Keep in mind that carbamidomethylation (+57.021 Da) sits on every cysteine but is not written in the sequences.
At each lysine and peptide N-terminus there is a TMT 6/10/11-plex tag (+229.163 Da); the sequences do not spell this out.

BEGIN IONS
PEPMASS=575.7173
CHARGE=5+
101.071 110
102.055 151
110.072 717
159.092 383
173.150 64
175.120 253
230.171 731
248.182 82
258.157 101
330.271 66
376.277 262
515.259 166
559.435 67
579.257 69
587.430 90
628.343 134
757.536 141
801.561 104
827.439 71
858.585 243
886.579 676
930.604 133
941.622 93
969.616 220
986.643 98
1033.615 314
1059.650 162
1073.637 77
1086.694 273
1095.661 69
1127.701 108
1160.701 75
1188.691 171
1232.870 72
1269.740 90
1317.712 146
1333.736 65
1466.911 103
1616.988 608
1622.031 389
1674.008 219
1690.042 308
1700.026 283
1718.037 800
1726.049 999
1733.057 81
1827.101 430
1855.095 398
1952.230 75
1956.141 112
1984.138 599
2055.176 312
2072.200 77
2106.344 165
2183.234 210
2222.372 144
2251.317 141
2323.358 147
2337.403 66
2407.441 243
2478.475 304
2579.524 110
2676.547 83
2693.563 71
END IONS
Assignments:
- immonium Q, 101.071
- immonium E, 102.055
- immonium H, 110.072
- y1, 175.120
- intact tag, 230.171
- y2-64, 258.157
- y4-64, 515.259
- a1, 559.435
- y4, 579.257
- b1, 587.430
- y5-64, 628.343
- b3, 801.561
- y7-64, 827.439
- b4, 930.604
- b5, 1059.650
- a6, 1160.701
- b6, 1188.691
- b8, 1616.988
- a9, 1690.042
- b9-18, 1700.026
- b9, 1718.037
- a10, 1827.101
- b10, 1855.095
- a11, 1956.141
- b11, 1984.138
- b12, 2055.176
- b13, 2183.234
Possible identities:
  KTLEEEAKTHEAQIQEM(+15.99)R | confident, 99%
Mods: oxidation on M17
Chemical formula: C114[13C]12H211N30[15N]3O40S
Calculated monoisotopic mass: 2873.5525 Da
Error: -0.8 ppm
Intensity explained: 51%
Backbone bonds with an ion: 13 of 17
Stretches of unproven order: T2-L3, A7-K8, Q15-M17

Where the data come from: The sample analysed here came from Homo sapiens. The sample: strain: iPSC line with NKX2-1 GFP and SFTPC tdTomato reporters; material: iPSC-derived alveolar epithelial type 2 cells; genotype: doxycycline-inducible KRAS G12D in AAVS1; extract: whole proteome; tmt mix: doxycycline vs vehicle. Cleaved with trypsin. For these measurements the instrument was Q Exactive HF-X. Where isotope peaks gave a fragment's charge, it was converted to its singly charged m/z.